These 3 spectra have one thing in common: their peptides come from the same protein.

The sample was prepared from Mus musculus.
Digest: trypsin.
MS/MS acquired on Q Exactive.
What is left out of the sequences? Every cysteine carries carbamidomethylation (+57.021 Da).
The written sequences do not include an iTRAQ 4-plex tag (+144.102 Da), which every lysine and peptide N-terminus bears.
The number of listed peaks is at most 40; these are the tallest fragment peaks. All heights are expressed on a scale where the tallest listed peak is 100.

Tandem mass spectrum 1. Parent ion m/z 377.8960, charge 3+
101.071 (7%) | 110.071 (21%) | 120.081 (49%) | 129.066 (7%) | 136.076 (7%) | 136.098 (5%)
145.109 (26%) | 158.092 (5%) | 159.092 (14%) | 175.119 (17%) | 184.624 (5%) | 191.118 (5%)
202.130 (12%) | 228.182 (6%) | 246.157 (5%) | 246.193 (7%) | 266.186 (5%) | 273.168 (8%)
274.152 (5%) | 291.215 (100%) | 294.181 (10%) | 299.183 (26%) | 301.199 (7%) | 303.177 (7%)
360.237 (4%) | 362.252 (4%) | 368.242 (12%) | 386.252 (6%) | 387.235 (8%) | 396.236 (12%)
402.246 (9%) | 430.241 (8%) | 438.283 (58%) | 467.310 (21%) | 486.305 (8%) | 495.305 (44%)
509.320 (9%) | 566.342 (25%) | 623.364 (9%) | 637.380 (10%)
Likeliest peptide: GPPVAGAFK - 99%
Matched peaks:
101.071 (7%) = int AG-CO | 110.071 (21%) = n/a | 120.081 (49%) = imm(F) | 129.066 (7%) = int AG | 136.076 (7%) = n/a | 136.098 (5%) = n/a
145.109 (26%) = cleaved tag | 158.092 (5%) = n/a | 159.092 (14%) = n/a | 175.119 (17%) = n/a | 184.624 (5%) = n/a | 191.118 (5%) = n/a
202.130 (12%) = b1 | 228.182 (6%) = n/a | 246.157 (5%) = n/a | 246.193 (7%) = n/a | 266.186 (5%) = n/a | 273.168 (8%) = n/a
274.152 (5%) = n/a | 291.215 (100%) = y1 | 294.181 (10%) = int PPV | 299.183 (26%) = b2 | 301.199 (7%) = n/a | 303.177 (7%) = n/a
360.237 (4%) = n/a | 362.252 (4%) = n/a | 368.242 (12%) = a3 | 386.252 (6%) = n/a | 387.235 (8%) = n/a | 396.236 (12%) = b3
402.246 (9%) = n/a | 430.241 (8%) = n/a | 438.283 (58%) = y2 | 467.310 (21%) = a4 | 486.305 (8%) = n/a | 495.305 (44%) = b4
509.320 (9%) = y3 | 566.342 (25%) = b5 | 623.364 (9%) = b6 | 637.380 (10%) = y5

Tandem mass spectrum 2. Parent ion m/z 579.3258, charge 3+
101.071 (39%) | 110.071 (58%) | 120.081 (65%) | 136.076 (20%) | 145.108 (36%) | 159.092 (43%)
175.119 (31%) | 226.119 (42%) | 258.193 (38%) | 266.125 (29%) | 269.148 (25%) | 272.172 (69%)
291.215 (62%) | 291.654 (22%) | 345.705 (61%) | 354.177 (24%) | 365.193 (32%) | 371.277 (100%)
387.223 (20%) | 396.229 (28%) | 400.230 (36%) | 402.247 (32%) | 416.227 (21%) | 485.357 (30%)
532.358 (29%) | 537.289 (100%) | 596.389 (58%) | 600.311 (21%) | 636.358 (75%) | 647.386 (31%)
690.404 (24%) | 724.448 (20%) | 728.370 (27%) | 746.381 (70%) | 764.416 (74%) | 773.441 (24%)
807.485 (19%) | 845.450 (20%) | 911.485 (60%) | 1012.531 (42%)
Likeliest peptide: LLPQQTFQVHQPR - 99%
Matched peaks:
101.071 (39%) = imm(Q) | 110.071 (58%) = imm(H) | 120.081 (65%) = imm(F) | 136.076 (20%) = n/a | 145.108 (36%) = cleaved tag | 159.092 (43%) = n/a
175.119 (31%) = y1 | 226.119 (42%) = int PQ | 258.193 (38%) = b1 | 266.125 (29%) = int HQ | 269.148 (25%) = y4++ | 272.172 (69%) = y2
291.215 (62%) = n/a | 291.654 (22%) = n/a | 345.705 (61%) = n/a | 354.177 (24%) = int PQQ | 365.193 (32%) = int QVH | 371.277 (100%) = b2
387.223 (20%) = n/a | 396.229 (28%) = n/a | 400.230 (36%) = y3 | 402.247 (32%) = n/a | 416.227 (21%) = n/a | 485.357 (30%) = n/a
532.358 (29%) = n/a | 537.289 (100%) = y4 | 596.389 (58%) = b4 | 600.311 (21%) = n/a | 636.358 (75%) = y5 | 647.386 (31%) = n/a
690.404 (24%) = n/a | 724.448 (20%) = b5 | 728.370 (27%) = n/a | 746.381 (70%) = n/a | 764.416 (74%) = y6 | 773.441 (24%) = n/a
807.485 (19%) = b6-H2O | 845.450 (20%) = n/a | 911.485 (60%) = y7 | 1012.531 (42%) = y8

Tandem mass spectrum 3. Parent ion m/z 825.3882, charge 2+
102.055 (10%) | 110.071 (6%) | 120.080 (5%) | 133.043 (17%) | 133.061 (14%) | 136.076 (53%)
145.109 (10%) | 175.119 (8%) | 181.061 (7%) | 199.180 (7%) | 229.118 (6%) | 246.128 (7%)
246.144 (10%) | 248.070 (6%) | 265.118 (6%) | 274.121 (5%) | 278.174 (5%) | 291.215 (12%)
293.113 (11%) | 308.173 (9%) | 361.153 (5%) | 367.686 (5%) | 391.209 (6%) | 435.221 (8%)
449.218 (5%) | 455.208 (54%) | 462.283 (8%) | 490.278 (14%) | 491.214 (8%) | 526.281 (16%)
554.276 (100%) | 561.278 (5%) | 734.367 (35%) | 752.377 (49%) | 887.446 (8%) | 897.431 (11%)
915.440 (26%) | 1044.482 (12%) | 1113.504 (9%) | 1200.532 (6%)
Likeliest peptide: YM[Oxidation]VPTYESCLLN - 99%
Matched peaks:
102.055 (10%) = imm(E) | 110.071 (6%) = n/a | 120.080 (5%) = n/a | 133.043 (17%) = imm(C(cam)) | 133.061 (14%) = y1 | 136.076 (53%) = imm(Y)
145.109 (10%) = cleaved tag | 175.119 (8%) = n/a | 181.061 (7%) = n/a | 199.180 (7%) = n/a | 229.118 (6%) = y2-NH3 | 246.128 (7%) = int CL-CO
246.144 (10%) = y2 | 248.070 (6%) = int SC | 265.118 (6%) = int TY | 274.121 (5%) = int CL | 278.174 (5%) = n/a | 291.215 (12%) = n/a
293.113 (11%) = int YE | 308.173 (9%) = b1 | 361.153 (5%) = int SCL | 367.686 (5%) = n/a | 391.209 (6%) = b2-CH4SO | 435.221 (8%) = n/a
449.218 (5%) = n/a | 455.208 (54%) = b2 | 462.283 (8%) = n/a | 490.278 (14%) = b3-CH4SO | 491.214 (8%) = int PTYE | 526.281 (16%) = a3
554.276 (100%) = b3 | 561.278 (5%) = n/a | 734.367 (35%) = b5-H2O | 752.377 (49%) = b5 | 887.446 (8%) = a6 | 897.431 (11%) = b6-H2O
915.440 (26%) = b6 | 1044.482 (12%) = b7 | 1113.504 (9%) = b8-H2O | 1200.532 (6%) = n/a

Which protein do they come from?
Parkin coregulated gene protein homolog (Pacrg, Q9DAK2).

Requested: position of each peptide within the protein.
LLPQQTFQVHQPR (7-19), GPPVAGAFK (39-47), YMVPTYESCLLN (230-241).

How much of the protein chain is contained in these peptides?
That is 34 of 241 residues, so 14%.